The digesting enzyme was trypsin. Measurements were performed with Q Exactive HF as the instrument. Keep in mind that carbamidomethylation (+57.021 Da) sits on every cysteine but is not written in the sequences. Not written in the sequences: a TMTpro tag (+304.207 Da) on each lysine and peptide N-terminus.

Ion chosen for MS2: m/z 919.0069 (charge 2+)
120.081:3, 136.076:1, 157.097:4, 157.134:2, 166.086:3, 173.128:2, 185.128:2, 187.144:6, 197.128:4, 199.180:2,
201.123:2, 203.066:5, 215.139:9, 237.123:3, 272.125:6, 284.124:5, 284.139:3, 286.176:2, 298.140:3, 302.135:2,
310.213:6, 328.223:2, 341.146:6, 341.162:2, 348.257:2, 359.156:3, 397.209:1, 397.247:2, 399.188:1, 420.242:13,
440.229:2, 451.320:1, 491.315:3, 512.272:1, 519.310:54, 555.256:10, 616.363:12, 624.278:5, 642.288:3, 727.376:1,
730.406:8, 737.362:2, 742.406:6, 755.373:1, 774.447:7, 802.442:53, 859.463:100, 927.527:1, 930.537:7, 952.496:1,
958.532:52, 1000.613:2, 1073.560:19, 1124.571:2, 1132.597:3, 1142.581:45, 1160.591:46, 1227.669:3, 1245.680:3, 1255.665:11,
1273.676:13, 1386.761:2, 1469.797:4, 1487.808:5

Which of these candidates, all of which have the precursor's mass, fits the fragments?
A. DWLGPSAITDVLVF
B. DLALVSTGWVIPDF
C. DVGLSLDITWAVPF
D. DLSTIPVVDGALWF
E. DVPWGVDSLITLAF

Candidate E. The number of matched b and y ions is 3 for A, 2 for B, 3 for C, 2 for D and 13 for E.

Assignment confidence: very strong
Matched peaks: immonium F at 120.081, int GV at 157.097, int LA-28 at 157.134, y1 at 166.086, int SL-28 at 173.128, int LA at 185.128, int IT-28 at 187.144, int VP at 197.128, int SL at 201.123, int DS at 203.066, int IT at 215.139, y2 at 237.123, int GVD at 272.125, int VDS-18 at 284.124, int PW at 284.139, int TLA at 286.176, int VDS at 302.135, int LIT-18 at 310.213, int LIT at 328.223, int PWG at 341.162, int GVDS at 359.156, b1 at 420.242, int VPWG at 440.229, a2 at 491.315, b2 at 519.310, int PWGVD at 555.256, b3 at 616.363, int PWGVDS at 642.288, a4 at 774.447, b4 at 802.442, b5 at 859.463, a6 at 930.537, b6 at 958.532, b7 at 1073.560, a8 at 1132.597, b8-18 at 1142.581, b8 at 1160.591, a9 at 1245.680, b9-18 at 1255.665, b9 at 1273.676, b10 at 1386.761, b11-18 at 1469.797, b11 at 1487.808